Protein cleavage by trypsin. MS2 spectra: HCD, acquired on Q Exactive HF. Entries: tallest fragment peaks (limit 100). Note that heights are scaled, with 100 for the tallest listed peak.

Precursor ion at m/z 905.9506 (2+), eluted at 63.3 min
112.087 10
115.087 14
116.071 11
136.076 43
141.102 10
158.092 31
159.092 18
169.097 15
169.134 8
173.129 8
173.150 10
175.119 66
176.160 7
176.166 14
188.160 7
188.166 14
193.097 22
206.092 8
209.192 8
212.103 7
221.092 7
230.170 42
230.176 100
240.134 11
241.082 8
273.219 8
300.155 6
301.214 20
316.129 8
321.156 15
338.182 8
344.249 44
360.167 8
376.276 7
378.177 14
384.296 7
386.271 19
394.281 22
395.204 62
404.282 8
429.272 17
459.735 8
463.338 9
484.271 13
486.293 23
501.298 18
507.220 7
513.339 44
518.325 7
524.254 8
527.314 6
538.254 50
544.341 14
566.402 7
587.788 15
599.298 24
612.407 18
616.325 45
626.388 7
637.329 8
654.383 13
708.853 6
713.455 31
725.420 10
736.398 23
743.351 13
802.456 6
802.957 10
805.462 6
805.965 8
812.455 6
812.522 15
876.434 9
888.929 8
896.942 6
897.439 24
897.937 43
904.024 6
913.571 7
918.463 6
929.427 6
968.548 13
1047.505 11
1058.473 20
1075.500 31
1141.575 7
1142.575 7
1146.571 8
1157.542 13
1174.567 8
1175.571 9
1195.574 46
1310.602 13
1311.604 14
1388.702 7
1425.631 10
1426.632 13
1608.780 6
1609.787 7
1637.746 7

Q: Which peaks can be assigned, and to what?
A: 175.119 y(1) +R, 338.182 y(2) +Y, 395.204 y(3) +G, 637.329 y(5) +IE, 736.398 y(6) +V, 1195.574 y(10), 1310.602 y(11) +D, 1425.631 y(12) +D, 386.271 b(1) +[+229.1629]-R, 501.298 b(2) +D, 616.325 b(3) +D, 1075.500 b(7), 538.254 b(7)^2+, 1174.567 b(8) +V, 587.788 b(8)^2+, 708.853 b(10)^2+ +IE, 158.092 y(1)-17, 321.156 y(2)-17, 378.177 y(3)-17, 507.220 y(4)-17, 484.271 b(2)-17, 599.298 b(3)-17, 743.351 b(5)-17, 929.427 b(6)-17, 1058.473 b(7)-17, 1157.542 b(8)-17, 1047.505 a(7), 1146.571 a(8), 896.942 prec-18^2+, 897.439 prec-17^2+, 193.097 int(GY-28), 221.092 int(GY), 300.155 int(IEG), 316.129 int(WE), 112.087 imm. R-17, 136.076 imm. Y, 159.092 imm. W, 230.170 tag ion, 897.937 prec-17^2+ 13C, 1175.571 b(8) 13C, 1311.604 y(11) 13C, 1426.632 y(12) 13C

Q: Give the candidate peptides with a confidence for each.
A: {"[+229.1629]-RDDGSWEVIEGYR": "99%"}

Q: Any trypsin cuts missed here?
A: 1, on the C-terminal side of R1.

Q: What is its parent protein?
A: Glutamate dehydrogenase 2, mitochondrial (GLUD2, P49448), residues 124 to 136; the same sequence is also encoded elsewhere (other genes: 1).

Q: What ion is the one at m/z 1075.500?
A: Identity of m/z 1075.500: b(7) - the first 7 residues (RDDGSWE), charge 1+.